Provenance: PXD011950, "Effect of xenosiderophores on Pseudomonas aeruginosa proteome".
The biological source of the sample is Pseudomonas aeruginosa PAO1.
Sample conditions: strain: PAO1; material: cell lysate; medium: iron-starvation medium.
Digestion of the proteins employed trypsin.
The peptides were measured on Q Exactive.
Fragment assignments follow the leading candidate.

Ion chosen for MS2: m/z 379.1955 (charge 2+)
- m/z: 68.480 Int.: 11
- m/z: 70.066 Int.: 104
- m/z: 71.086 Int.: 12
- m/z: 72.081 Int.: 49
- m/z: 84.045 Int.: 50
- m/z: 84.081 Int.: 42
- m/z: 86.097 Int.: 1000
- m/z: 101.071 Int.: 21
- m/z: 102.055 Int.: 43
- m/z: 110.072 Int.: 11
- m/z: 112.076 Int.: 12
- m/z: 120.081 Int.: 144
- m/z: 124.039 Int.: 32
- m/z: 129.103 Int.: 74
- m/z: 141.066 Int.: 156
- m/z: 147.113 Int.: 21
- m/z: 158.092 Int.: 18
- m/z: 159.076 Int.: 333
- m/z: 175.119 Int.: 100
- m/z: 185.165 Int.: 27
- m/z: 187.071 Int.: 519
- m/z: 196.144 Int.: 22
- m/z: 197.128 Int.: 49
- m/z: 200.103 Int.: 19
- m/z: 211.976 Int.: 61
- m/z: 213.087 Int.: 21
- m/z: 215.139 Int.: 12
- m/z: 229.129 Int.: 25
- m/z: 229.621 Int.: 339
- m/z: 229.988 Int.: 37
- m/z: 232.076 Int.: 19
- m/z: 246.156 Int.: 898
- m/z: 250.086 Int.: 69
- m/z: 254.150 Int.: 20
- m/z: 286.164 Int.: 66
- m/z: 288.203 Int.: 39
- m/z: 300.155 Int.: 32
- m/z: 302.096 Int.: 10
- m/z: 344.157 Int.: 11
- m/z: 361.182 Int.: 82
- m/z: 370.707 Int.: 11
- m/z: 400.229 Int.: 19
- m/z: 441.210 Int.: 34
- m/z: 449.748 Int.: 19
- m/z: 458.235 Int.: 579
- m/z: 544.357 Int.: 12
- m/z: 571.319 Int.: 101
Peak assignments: L/I immonium 86.097 | y2 246.156 | y4 458.235 | b2 187.071 | y4 2+ 229.621 | a2 159.076 | P immonium 70.066 | y5 571.319 | y1 175.119 | y3 361.182 | y5 2+ 286.164 | E-H2O immonium 84.045 | E immonium 102.055 | y4-NH3 441.210 | b3 300.155 | y2-NH3 229.129 | internal PD 213.087 | y1-NH3 158.092 | y3-NH3 344.157
Suggested sequence: GELPDAR, probability 99%
Modified residues: none
Calculated mass: 756.3766 Da
Intensity explained: 81%
Backbone bonds with an ion: 5 of 6
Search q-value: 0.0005
From protein: Carboxymuconolactone decarboxylase-like domain-containing protein (PA2331, Q9I1E7)
Neutral mass: 756.376 Da